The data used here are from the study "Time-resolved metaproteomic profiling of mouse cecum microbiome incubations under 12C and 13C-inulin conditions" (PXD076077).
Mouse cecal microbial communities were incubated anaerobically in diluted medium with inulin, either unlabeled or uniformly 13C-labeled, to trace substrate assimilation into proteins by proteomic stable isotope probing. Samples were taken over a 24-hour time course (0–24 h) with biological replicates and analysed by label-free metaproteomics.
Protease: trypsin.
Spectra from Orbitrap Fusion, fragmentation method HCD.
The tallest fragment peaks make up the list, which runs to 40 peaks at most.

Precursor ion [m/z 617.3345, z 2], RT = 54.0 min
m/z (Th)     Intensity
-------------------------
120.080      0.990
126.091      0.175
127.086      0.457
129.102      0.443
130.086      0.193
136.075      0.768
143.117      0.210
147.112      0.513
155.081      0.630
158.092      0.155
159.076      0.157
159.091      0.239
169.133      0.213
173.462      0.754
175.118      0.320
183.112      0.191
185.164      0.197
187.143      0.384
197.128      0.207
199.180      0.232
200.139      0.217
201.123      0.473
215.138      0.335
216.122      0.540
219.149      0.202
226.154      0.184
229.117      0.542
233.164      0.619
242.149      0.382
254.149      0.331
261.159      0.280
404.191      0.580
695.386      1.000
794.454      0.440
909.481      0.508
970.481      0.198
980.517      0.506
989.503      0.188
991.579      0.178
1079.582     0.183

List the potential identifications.
#1 GPVADVPIYFR | 0.99

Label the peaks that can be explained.
y1 = 175.118, y5 = 695.386, y6 = 794.454, y7 = 909.481, y8 = 980.517, y9 = 1079.582, b2 = 155.081, b3 = 254.149, y1-17 = 158.092, a2 = 127.086, a3 = 226.154, internal-PV-28 = 169.133, internal-PV = 197.128, F immonium = 120.080, Y immonium = 136.075

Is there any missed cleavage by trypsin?
Missed cleavages: none.

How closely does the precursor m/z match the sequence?
Calculation gives m/z 617.3350, hence an error of -0.7 ppm.

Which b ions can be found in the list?
b2 and b3.